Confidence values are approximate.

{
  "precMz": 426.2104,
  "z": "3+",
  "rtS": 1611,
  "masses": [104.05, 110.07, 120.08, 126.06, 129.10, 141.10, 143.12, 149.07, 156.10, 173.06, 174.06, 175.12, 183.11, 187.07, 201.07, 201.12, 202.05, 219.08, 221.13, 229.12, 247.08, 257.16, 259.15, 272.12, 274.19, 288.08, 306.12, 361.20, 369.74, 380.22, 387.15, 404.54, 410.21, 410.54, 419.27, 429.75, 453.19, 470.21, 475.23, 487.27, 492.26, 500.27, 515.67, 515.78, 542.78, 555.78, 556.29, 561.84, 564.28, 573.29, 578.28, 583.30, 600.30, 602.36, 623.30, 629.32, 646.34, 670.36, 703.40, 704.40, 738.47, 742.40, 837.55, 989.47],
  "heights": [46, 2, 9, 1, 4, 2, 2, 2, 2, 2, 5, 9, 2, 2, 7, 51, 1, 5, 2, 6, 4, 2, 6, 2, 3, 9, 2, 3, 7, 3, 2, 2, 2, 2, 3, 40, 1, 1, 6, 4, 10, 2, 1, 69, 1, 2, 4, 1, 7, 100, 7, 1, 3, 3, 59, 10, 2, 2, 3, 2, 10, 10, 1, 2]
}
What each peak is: 175.12 y1, 361.20 y2, 259.15 y3(2+), 646.34 y4, 380.22 y5(2+), 429.75 y6(2+), 487.27 y7(2+), 515.78 y8(2+), 573.29 y9(2+), 247.08 b2, 500.27 y3-NH3, 629.32 y4-NH3, 742.40 y5-NH3, 564.28 y9-H2O(2+), 219.08 a2, 173.06 internal-DG, 272.12 internal-GDV, 288.08 internal-DGD, 387.15 internal-DGDV, 104.05 M immonium
Peptide: MDGDVLERWR
Estimated confidence: 99%
Calculated mass: 1275.6030 Da; Precursor error: +5.0 ppm; Matched intensity: 58%; Backbone bonds with an ion: 9 of 9; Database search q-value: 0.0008; Cleavage: one end was not made by the enzyme

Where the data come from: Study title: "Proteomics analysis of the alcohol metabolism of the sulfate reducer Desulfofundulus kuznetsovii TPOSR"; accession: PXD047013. Sample origin: Desulfofundulus sp. TPOSR. Recorded for this sample: strain: TPOSR (DSM 110707); genome: GCF_011393055.1; material: cells; treatment: lactate (20 mM) as electron donor; time: mid-exponential phase. Enzymatic digestion was performed using trypsin. Fragmentation was carried out by HCD, with Orbitrap Exploris 480 as the instrument.